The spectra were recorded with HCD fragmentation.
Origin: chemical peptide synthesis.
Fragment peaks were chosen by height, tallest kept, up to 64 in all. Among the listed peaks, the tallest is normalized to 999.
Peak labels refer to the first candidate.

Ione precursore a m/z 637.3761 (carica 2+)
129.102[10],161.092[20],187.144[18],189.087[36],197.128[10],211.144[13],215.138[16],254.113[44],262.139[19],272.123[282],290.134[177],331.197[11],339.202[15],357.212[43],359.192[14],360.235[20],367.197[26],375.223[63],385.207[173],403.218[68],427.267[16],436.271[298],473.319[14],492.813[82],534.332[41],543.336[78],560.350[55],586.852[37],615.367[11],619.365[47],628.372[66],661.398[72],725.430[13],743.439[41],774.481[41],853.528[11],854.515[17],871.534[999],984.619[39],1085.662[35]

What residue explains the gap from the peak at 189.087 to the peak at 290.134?
Measured gap 101.047 versus residue mass 101.048: a match to threonine (T).

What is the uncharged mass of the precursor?
1272.738 Da. Working: subtract the proton mass 1.00728 from the m/z, then multiply by 2.

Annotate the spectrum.
871.534  y8
436.271  y8^2
272.123  b3-H2O
290.134  b3
385.207  b4-H2O
492.813  y9^2
543.336  y10^2
661.398  y6
403.218  b4
628.372  p-H2O^2
375.223  a4
560.350  y5
534.332  y10-H2O^2
774.481  y7
984.619  y9
586.852  y11^2
189.087  b2
1085.662  y10
360.235  y3
161.092  a2
262.139  a3
187.144  internal-TL-CO
854.515  y8-NH3
215.138  internal-TL
427.267  y8-H2O^2
359.192  internal-TSLG
473.319  y4
211.144  internal-LP
853.528  y8-H2O
197.128  internal-TL-H2O
129.102  y1-H2O

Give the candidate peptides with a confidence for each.
TSTLPLTSLGRK
Match confidence: 0.99

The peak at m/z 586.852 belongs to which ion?
m/z 586.852 = y11^2; the last 11 residues (STLPLTSLGRK), charge 2+.

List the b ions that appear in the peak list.
b2, b3 and b4.

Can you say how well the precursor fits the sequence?
The theoretical value, m/z 637.3774, yields a relative error of -2.0 ppm.

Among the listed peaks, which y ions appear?
y3, y4, y5, y6, y7, y8, y9, y10 and y11.